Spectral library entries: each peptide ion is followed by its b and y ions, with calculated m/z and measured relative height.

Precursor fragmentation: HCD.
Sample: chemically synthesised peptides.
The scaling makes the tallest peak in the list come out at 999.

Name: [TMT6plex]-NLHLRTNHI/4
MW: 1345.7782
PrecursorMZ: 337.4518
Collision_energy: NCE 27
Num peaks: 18
132.10 150 y1
269.16 20 y2
297.50 60 y7+++
297.68 450 b3++
320.68 60 y5++
344.21 450 b1
354.22 30 b4++
360.22 160 b7+++
377.22 200 y6++
405.90 80 b8+++
432.27 30 b5++
445.75 160 y7++
457.30 290 b2
482.80 20 b6++
539.82 999 b7++
594.36 90 b3
640.35 20 y5
753.44 10 y6

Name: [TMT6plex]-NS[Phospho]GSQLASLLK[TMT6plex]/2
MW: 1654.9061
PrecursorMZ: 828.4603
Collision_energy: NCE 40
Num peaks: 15
344.21 450 b1
376.28 999 y1
489.36 440 y2
511.21 50 b2
602.44 200 y3
655.27 30 b4
689.48 380 y4
760.51 340 y5
783.32 50 b5
873.60 150 y6
896.41 40 b6
967.44 30 b7
1001.66 50 y7
1088.69 40 y8
1145.71 110 y9

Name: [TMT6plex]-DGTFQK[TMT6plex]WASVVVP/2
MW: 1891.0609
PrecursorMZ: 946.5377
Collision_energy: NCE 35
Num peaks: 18
116.07 50 y1
215.14 30 y2
345.20 90 b1
402.22 10 b2
503.27 30 b3
568.33 120 b6++
650.33 30 b4
661.37 180 b7++
696.89 320 b8++
740.40 949 b9++
778.39 40 b5
789.94 979 b10++
839.47 999 b11++
889.01 250 b12++
1135.65 30 b6
1321.73 10 b7
1392.77 10 b8
1479.80 10 b9